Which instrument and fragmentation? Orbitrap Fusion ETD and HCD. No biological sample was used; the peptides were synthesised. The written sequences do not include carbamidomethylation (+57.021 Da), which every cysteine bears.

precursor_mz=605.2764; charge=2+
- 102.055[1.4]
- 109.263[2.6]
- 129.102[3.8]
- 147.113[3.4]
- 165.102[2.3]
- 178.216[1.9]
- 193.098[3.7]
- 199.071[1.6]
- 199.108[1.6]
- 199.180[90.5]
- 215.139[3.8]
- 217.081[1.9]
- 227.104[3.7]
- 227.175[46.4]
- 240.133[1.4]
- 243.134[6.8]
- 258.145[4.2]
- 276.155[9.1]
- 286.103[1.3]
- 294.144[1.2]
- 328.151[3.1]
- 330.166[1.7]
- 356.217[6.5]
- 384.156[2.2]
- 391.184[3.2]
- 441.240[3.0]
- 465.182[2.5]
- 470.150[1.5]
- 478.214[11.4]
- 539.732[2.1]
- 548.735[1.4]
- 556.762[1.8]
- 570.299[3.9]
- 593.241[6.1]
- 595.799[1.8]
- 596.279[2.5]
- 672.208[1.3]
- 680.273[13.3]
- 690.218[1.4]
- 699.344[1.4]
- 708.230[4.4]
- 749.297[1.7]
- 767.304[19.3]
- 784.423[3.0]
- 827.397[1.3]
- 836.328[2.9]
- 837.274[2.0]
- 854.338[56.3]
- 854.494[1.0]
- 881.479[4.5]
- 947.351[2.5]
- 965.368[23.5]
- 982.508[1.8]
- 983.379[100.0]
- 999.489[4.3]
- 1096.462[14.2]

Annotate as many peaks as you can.
y(1) 147.113, y(2) 276.155, y(3) 391.184, y(4) 478.214, y(5) 593.241, y(6) 680.273, y(7) 767.304, y(7)++ 384.156, y(8) 854.338, y(9) 983.379, y(10) 1096.462, y(10)++ 548.735, b(2) 227.175, b(3) 356.217, y(1)-H2O 129.102, y(2)-H2O 258.145, y(7)-H2O 749.297, y(8)-H2O 836.328, y(9)-H2O 965.368, y(10)-H2O++ 539.732, a(2) 199.180, int(ES-H2O) 199.071, int(LE-CO) 215.139, int(ES) 217.081, int(LE) 243.134, int(LES) 330.166, imm(E) 102.055

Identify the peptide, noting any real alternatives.
LLESSSDSDEK
Assignment confidence: 0.99